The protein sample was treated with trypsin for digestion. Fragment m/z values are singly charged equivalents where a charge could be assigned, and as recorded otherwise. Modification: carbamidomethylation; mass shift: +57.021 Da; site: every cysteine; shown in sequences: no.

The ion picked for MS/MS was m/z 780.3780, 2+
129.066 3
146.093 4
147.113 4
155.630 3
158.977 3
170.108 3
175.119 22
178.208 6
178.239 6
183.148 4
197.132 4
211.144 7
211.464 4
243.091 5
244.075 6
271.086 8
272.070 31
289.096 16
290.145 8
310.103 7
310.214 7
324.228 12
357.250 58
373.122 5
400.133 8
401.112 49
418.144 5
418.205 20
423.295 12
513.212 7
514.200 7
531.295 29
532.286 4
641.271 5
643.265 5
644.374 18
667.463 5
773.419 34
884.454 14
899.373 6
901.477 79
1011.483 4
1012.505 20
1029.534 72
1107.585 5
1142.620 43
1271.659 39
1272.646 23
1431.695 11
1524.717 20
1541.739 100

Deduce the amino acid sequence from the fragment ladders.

The precursor has m/z 780.3780 and charge 2+, which gives a neutral mass of 1558.741 Da.

From a start of water plus a proton (19.018), the y ions read from the C-terminal end:
y1 175.119: +156.101 = R
y2 290.145: +115.026 = D
y3 418.205: +128.060 = Q
y4 531.295: +113.090 = L/I
y5 644.374: +113.079 = L/I
y6 773.419: +129.045 = E
y7 901.477: +128.058 = Q
y8 1029.534: +128.057 = Q
y9 1142.620: +113.086 = L/I
y10 1271.659: +129.039 = E
y11 1431.695: +160.036 = C(+57.02)
Between the last y ion and the whole peptide (MH+): 128.05 = Q

The b ions, taken from the N-terminus, build up from a proton (1.007):
b2 289.096: +288.089 = possibly C(+57.02) + Q (order not shown)
b3 418.144: +129.048 = E

Sequence matched: QCELQQEILQDR (theoretical mass 1558.741 Da). The steps do not tell L from I, so the letters chosen there are not shown by the ladders.

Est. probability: 99%
Peak identities: {"901.477": "y7", "1029.534": "y8", "401.112": "b3-NH3", "1142.620": "y9", "1271.659": "y10", "773.419": "y6", "272.070": "b2-NH3", "531.295": "y4", "175.119": "y1", "418.205": "y3", "1012.505": "y8-NH3", "644.374": "y5", "289.096": "b2", "884.454": "y7-NH3", "1431.695": "y11", "290.145": "y2", "400.133": "b3-H2O", "271.086": "b2-H2O", "514.200": "b4-NH3", "513.212": "b4-H2O", "641.271": "b5-H2O", "418.144": "b3"}